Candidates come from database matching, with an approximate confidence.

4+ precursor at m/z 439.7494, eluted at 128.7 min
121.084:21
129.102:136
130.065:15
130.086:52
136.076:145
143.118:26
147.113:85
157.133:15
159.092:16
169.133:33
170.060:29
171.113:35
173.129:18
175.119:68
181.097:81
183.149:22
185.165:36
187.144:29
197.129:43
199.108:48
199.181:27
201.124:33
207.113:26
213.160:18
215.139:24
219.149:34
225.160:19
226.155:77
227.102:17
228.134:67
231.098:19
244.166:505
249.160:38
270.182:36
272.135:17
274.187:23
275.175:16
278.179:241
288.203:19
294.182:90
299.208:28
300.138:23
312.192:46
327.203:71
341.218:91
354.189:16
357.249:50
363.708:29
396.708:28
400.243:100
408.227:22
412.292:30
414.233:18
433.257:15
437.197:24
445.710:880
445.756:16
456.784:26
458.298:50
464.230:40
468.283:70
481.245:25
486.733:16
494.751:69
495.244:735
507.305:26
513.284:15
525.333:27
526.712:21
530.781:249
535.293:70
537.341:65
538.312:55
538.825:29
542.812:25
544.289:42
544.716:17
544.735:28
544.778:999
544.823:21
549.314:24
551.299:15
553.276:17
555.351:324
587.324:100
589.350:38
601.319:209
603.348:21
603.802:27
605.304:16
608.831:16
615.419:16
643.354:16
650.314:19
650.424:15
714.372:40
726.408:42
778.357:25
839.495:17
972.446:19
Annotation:
y1-H2O+: 129.102
y1-NH3+: 130.086
y1+: 147.113
PT-CO internal: 171.113
PT-H2O internal: 181.097
VL-CO internal: 185.165
TI-CO internal: 187.144
TI-H2O internal: 197.129
PT internal: 199.108
VL internal: 213.160
TI internal: 215.139
y2-H2O+: 226.155
y2+: 244.166
b2+: 272.135
y5++: 278.179
LPT-H2O internal: 294.182
LPT internal: 312.192
y3+: 357.249
b7-NH3++: 437.197
b7++: 445.710
y4+: 458.298
b8-NH3++: 486.733
b8++: 495.244
y5-H2O+: 537.341
b9++: 544.778
y5+: 555.351
b10++: 601.319
y6-H2O+: 650.424
b8-NH3+: 972.446
Suggested sequence: RDFERADVVLPTIPK 0.99
Modified residues: none
Calculated mass: 1754.9679 Da
Intensity explained: 66%
Precursor neutral mass: 1754.968 Da
Residues the ladder does not order: R1-D2, F3-D7

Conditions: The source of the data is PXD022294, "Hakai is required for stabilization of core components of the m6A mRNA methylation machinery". Sample origin: Drosophila melanogaster. Sample details: strain: S2R+; material: cells; genotype: control knockdown (lacZ dsRNA). Digested with trypsin. Recorded with HCD fragmentation (instrument: Q Exactive Plus).